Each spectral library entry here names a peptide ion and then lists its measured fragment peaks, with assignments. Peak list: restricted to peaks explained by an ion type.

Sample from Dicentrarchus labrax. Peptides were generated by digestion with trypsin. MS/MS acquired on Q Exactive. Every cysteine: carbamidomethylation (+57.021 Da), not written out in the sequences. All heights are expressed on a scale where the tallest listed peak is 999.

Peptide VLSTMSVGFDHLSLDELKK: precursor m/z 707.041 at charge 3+
147.113  131 y1
185.165  999 a2
189.087  71 ST internal
213.160  466 b2
215.139  173 EL-CO internal
243.134  103 EL internal
275.208  157 y2
388.292  57 y3
407.160  55 STMS internal
517.335  92 y4
632.359  59 y5
701.371  86 y12 2+
794.422  136 y14 2+
832.476  214 y7
859.941  88 y15 2+
945.561  71 y8
953.982  270 y17 2+
1082.620  147 y9
1197.647  87 y10
1401.738  250 y12
Certainty: 0.99

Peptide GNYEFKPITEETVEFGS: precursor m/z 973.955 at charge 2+
136.076  999 Imm-Y
145.061  607 y2-H2O
163.071  624 y2
172.072  441 b2
173.128  450 TV-CO internal
201.123  469 TV internal
205.097  821 FG internal
215.139  480 IT internal
229.118  616 VE internal
276.171  552 FK internal
292.130  548 y3-H2O
293.113  539 YE internal
330.166  330 ETV internal
335.135  689 b3
464.177  394 b4
570.276  306 PITEE internal
594.221  312 b5-NH3
611.247  552 b5
696.327  301 b12-H2O 2+
739.339  341 b6
949.476  461 b8
1050.528  639 b9
1179.566  330 b10
1391.646  549 b12-H2O
1508.721  336 b13
1637.761  308 b14
1638.769  410 b14 13C
Certainty: 0.99

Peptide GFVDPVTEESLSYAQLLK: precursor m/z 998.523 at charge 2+
147.113  204 y1
169.134  557 PV-CO internal
177.103  999 a2
197.129  424 PV internal
205.098  893 b2
213.087  191 DP internal
215.104  147 VD internal
260.198  104 y2
298.177  208 PVT internal
304.167  159 b3
312.156  206 VDP internal
313.189  115 AQL internal
360.141  90 TEE internal
373.282  159 y3
413.206  103 DPVT internal
427.220  141 PVTE internal
484.315  121 y4-NH3
501.341  178 y4
516.246  153 b5
556.264  110 PVTEE internal
572.379  288 y5
615.316  96 b6
643.300  99 PVTEES internal
735.441  211 y6
822.474  512 y7
935.561  231 y8
1022.592  374 y9
1151.634  315 y10
1280.688  353 y11
1381.730  804 y12
1577.845  468 y14
1692.871  121 y15
1693.861  160 y15 13C
Certainty: 0.90